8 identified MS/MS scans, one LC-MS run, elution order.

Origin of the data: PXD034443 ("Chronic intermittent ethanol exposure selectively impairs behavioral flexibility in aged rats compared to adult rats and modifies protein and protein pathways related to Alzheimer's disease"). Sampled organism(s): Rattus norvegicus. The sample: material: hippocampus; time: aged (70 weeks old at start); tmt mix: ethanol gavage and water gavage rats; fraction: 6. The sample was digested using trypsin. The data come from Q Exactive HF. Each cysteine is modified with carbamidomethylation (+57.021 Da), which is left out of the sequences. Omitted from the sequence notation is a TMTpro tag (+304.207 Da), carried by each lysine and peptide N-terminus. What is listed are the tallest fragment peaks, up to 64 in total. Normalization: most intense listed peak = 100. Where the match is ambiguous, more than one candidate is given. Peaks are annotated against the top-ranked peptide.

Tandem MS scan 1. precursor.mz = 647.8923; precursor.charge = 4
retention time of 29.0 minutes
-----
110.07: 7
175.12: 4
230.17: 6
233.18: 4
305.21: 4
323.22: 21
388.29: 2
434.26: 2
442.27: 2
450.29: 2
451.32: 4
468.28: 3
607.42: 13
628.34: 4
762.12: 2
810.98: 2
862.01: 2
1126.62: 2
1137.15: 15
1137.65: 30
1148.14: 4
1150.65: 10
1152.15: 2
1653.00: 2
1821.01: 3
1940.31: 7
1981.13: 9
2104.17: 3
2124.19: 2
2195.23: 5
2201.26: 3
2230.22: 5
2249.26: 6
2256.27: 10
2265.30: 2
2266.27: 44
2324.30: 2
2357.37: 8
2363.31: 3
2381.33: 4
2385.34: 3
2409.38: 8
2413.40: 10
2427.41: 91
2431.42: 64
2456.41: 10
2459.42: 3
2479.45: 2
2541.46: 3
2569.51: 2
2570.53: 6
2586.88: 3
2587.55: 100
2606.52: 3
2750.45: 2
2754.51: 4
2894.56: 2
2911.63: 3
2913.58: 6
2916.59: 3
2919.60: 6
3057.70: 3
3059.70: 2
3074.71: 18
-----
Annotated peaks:
m/z 175.12: y1
m/z 607.42: y2
m/z 468.28: y5²⁺
m/z 862.01: y9²⁺
m/z 434.26: b1
m/z 305.21: whole tag
Top hit: EKPKEEVNDKR (prob. 90%)
Cleavages seen: 5 of 10
Protein: Polycomb complex protein BMI-1 (Bmi1, A0ABZ3NNP3)

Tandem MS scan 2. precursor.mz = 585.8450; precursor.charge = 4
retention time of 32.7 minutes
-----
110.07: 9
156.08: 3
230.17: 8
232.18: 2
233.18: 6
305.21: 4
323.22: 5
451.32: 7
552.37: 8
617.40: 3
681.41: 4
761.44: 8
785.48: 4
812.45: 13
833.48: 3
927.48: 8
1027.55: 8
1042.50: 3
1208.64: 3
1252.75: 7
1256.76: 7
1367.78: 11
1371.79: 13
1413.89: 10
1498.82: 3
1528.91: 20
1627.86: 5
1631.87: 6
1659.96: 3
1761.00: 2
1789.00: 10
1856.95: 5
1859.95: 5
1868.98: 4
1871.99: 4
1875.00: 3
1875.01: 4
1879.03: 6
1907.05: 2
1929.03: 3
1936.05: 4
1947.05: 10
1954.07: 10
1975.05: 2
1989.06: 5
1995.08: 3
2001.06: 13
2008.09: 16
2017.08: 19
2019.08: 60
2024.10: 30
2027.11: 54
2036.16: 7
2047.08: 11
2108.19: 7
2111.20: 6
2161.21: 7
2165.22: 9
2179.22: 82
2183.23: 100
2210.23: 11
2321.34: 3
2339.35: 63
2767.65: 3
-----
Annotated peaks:
m/z 451.32: y1
m/z 552.37: y2
m/z 681.41: y3
m/z 812.45: y4
m/z 927.48: y5
m/z 1042.50: y6
m/z 1413.89: b4
m/z 1528.91: b5
m/z 1659.96: b6
m/z 1789.00: b7
m/z 1761.00: a7
m/z 305.21: whole tag
Top hit: KKEDDMETK (prob. 90%)
Cleavages seen: 6 of 8
Protein: Protein phosphatase methylesterase 1 (Ppme1, Q4FZT2)

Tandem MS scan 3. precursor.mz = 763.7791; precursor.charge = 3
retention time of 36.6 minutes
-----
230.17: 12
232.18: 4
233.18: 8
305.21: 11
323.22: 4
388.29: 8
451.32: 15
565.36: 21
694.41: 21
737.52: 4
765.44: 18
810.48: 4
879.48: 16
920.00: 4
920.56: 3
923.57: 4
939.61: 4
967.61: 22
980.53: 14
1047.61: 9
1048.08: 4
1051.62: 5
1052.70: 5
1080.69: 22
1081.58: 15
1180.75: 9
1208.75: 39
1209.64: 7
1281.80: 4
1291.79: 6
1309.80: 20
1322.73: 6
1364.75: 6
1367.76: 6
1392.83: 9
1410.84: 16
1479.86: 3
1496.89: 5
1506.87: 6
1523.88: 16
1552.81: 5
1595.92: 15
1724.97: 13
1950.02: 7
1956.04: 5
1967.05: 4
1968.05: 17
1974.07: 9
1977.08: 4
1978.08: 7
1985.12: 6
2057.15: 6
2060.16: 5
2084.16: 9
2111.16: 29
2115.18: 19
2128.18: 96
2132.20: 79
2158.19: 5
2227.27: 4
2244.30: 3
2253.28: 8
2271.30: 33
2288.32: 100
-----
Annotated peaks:
m/z 451.32: y1
m/z 565.36: y2
m/z 694.41: y3
m/z 765.44: y4
m/z 879.48: y5
m/z 980.53: y6
m/z 1081.58: y7
m/z 1209.64: y8
m/z 1322.73: y9
m/z 1552.81: y11
m/z 737.52: b1
m/z 967.61: b3
m/z 1080.69: b4
m/z 1208.75: b5
m/z 1309.80: b6
m/z 1410.84: b7
m/z 1595.92: b9
m/z 1724.97: b10
m/z 920.00: b11²⁺
m/z 1291.79: b6-H2O
m/z 1392.83: b7-H2O
m/z 1506.87: b8-H2O
m/z 939.61: a3
m/z 1052.70: a4
m/z 1180.75: a5
m/z 1281.80: a6
m/z 305.21: whole tag
Top hit: KTELQTTNAENK (prob. 99%)
Cleavages seen: 10 of 11

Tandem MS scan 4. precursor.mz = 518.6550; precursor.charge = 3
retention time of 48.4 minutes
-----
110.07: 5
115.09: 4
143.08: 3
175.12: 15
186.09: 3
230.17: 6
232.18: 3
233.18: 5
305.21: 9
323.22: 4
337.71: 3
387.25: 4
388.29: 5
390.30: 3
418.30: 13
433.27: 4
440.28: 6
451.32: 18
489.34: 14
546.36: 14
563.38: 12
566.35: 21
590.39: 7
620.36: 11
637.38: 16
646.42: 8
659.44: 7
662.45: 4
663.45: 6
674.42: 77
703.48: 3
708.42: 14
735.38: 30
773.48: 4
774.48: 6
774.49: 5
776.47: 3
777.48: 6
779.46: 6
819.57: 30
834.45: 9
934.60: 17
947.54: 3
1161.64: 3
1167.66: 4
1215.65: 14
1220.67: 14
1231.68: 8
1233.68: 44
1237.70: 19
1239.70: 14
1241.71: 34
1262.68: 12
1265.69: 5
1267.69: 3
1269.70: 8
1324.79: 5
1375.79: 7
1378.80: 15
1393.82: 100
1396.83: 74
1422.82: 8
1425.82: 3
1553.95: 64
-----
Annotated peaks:
m/z 175.12: y1
m/z 819.57: y4
m/z 934.60: y5
m/z 620.36: b3
m/z 735.38: b4
m/z 834.45: b5
m/z 947.54: b6
m/z 590.39: y2-NH3
m/z 703.48: y3-NH3
m/z 777.48: precursor²⁺
m/z 1553.95: precursor
m/z 305.21: whole tag
Top hit: SIDDVIKR (prob. 90%)
Cleavages seen: 5 of 7
Protein: Aldehyde dehydrogenase 1A1 (Aldh1a1, P51647)

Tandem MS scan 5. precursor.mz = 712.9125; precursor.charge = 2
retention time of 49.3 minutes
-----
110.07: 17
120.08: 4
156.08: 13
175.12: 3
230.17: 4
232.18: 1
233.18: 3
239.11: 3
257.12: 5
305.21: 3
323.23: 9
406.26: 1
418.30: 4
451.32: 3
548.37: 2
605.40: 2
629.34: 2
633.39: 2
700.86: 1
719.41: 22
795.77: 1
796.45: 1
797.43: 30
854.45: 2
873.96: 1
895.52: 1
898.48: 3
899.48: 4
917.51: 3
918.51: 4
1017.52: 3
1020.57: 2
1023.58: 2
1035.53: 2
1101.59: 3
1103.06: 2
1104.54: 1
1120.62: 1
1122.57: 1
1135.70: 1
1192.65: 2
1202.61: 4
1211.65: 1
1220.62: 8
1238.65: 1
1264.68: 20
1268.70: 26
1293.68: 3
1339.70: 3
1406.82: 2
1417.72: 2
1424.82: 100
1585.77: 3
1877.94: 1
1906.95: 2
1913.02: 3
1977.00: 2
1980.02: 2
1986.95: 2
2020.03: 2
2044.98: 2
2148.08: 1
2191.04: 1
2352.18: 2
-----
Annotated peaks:
m/z 175.12: y1
m/z 406.26: b1
m/z 633.39: b4
m/z 796.45: b5
m/z 895.52: b6
m/z 1023.58: b8
m/z 605.40: a4
m/z 1424.82: precursor
m/z 305.21: whole tag
Top hit: TGAVYVGAINR (prob. 90%)
Cleavages seen: 6 of 10
Protein: Plexin-A2 (Plxna2, D3ZWP6)

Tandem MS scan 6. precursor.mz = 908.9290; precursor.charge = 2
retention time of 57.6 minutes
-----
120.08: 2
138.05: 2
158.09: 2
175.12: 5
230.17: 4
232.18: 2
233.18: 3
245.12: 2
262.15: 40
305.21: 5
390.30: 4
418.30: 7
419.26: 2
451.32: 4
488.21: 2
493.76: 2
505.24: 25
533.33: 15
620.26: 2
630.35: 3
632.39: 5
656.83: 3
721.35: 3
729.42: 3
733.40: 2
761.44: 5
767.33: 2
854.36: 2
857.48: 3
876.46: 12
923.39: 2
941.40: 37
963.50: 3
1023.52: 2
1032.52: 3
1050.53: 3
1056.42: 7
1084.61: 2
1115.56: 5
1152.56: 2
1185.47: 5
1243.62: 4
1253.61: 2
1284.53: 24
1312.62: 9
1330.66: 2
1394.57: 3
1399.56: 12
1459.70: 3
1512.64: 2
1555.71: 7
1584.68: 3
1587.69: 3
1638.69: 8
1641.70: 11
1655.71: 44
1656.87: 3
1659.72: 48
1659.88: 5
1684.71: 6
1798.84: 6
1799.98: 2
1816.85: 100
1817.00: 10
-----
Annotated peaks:
m/z 175.12: y1
m/z 262.15: y2
m/z 505.24: y4
m/z 620.26: y5
m/z 767.33: y6
m/z 854.36: y7
m/z 941.40: y8
m/z 1056.42: y9
m/z 1185.47: y10
m/z 1284.53: y11
m/z 1399.56: y12
m/z 418.30: b1
m/z 533.33: b2
m/z 632.39: b3
m/z 761.44: b4
m/z 876.46: b5
m/z 963.50: b6
m/z 1050.53: b7
m/z 1312.62: b9
m/z 1555.71: b11
m/z 158.09: y1-NH3
m/z 245.12: y2-NH3
m/z 488.21: y4-NH3
m/z 923.39: y8-H2O
m/z 1032.52: b7-H2O
m/z 390.30: a1
m/z 1816.85: precursor
m/z 120.08: imm(F)
m/z 305.21: whole tag
Top hit: LDVEDSSFDQDSR (prob. 99%)
Cleavages seen: 11 of 12

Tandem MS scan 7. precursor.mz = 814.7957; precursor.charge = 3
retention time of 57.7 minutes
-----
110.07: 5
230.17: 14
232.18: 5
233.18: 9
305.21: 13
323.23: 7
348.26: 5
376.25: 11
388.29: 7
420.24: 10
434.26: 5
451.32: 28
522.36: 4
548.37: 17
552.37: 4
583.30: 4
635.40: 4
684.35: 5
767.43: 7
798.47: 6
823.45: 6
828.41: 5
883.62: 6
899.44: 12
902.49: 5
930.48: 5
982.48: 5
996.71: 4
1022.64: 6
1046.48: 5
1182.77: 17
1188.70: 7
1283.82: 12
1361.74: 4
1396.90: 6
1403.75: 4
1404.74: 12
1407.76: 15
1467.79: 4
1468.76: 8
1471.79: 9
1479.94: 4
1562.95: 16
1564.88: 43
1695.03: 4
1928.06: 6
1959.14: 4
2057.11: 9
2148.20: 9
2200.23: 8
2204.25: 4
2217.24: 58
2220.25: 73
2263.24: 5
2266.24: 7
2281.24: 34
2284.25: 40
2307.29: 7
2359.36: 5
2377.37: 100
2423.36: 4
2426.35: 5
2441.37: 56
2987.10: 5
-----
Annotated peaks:
m/z 451.32: y1
m/z 883.62: y2
m/z 996.71: y3
m/z 1182.77: y5
m/z 1283.82: y6
m/z 1396.90: y7
m/z 420.24: b1
m/z 583.30: b2
m/z 684.35: b3
m/z 828.41: b5
m/z 899.44: b6
m/z 1046.48: b7
m/z 1479.94: y8-CH4SO
m/z 1695.03: y11-CH4SO
m/z 1959.14: y13-CH4SO
m/z 982.48: b7-CH4SO
m/z 1928.06: b13-CH4SO
m/z 305.21: whole tag
Top hit: DYTSGAM(+15.99)LTGELKK (prob. 90%)
Cleavages seen: 11 of 13
Protein: Tryptophan--tRNA ligase, cytoplasmic (Wars1, Q6P7B0)

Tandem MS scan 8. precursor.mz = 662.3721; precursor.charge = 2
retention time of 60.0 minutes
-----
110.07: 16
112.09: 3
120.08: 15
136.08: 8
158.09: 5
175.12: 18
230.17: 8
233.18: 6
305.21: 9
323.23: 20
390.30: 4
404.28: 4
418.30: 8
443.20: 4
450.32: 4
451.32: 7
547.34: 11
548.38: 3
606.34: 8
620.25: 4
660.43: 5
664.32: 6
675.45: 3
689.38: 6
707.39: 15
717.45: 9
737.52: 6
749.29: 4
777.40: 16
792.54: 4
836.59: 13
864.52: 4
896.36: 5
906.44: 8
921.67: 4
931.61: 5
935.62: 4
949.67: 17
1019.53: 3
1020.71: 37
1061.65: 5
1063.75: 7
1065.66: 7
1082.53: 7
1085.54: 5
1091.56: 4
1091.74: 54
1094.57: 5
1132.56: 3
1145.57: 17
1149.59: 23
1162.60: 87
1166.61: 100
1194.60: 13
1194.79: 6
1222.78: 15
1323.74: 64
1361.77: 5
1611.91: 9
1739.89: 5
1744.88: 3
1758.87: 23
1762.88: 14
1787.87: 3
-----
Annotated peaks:
m/z 175.12: y1
m/z 664.32: y6
m/z 777.40: y7
m/z 906.44: y8
m/z 418.30: b1
m/z 547.34: b2
m/z 660.43: b3
m/z 717.45: b4
m/z 864.52: b5
m/z 158.09: y1-NH3
m/z 443.20: y4-NH3
m/z 390.30: a1
m/z 1323.74: precursor
m/z 112.09: imm(R-NH3)
m/z 120.08: imm(F)
m/z 305.21: whole tag
Top hit: LEIGFNGNR (prob. 90%)
Cleavages seen: 6 of 8